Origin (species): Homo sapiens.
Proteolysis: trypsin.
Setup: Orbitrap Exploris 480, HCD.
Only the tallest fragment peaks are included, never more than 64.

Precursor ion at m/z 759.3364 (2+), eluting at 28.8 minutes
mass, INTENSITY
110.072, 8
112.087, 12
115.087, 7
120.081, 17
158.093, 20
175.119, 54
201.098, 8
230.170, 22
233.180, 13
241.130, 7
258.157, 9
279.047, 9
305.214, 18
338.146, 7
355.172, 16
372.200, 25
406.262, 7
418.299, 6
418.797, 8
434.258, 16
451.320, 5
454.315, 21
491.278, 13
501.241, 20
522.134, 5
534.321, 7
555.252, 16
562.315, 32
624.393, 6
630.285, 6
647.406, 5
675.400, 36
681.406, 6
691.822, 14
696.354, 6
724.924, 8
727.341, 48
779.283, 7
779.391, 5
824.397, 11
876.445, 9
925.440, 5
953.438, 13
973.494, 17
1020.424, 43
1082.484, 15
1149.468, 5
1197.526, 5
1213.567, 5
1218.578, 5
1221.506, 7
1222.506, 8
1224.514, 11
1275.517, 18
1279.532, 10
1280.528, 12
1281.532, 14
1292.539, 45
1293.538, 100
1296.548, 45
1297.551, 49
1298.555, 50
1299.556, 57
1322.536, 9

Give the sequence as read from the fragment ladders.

From precursor m/z 759.3364 and charge 2+, the neutral mass comes to 1516.658 Da.

b ions in order from the N-terminus, measured from a proton (1.007):
b1 434.258: +433.251 = E with the terminal +304.21
b2 491.278: +57.020 = G
b3 562.315: +71.037 = A
b4 675.400: +113.085 = L/I
b5 824.397: +148.997 = C(+45.99)
b6 953.438: +129.041 = E
b7 1082.484: +129.046 = E
Last b ion to whole peptide (MH+, less water): 417.17 = an unresolved gap

These steps get as far as [TMTpro]-EGALC[Methylthio]EE[417.17], leaving the gaps open. Each L may be isoleucine.

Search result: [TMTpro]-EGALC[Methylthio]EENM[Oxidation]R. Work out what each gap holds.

417.17 = NM[Oxidation]R (calculated 417.179)
Peptide mass: 1516.664 Da (calculated).

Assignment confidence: very high
Peak assignments:
* 112.09 = R-NH3 immonium
* 158.09 = y1-NH3
* 175.12 = y1
* 258.16 = y2-CH4SO
* 305.21 = intact tag
* 372.20 = y3-CH4SO
* 406.26 = a1
* 434.26 = b1
* 491.28 = b2
* 501.24 = y4-CH4SO
* 534.32 = a3
* 562.32 = b3
* 630.29 = y5-CH4SO
* 647.41 = a4
* 675.40 = b4
* 727.34 = precursor-CH4SO^2+
* 779.28 = y6-CH4SO
* 824.40 = b5
* 925.44 = a6
* 953.44 = b6
* 1020.42 = y9-CH4SO
* 1082.48 = b7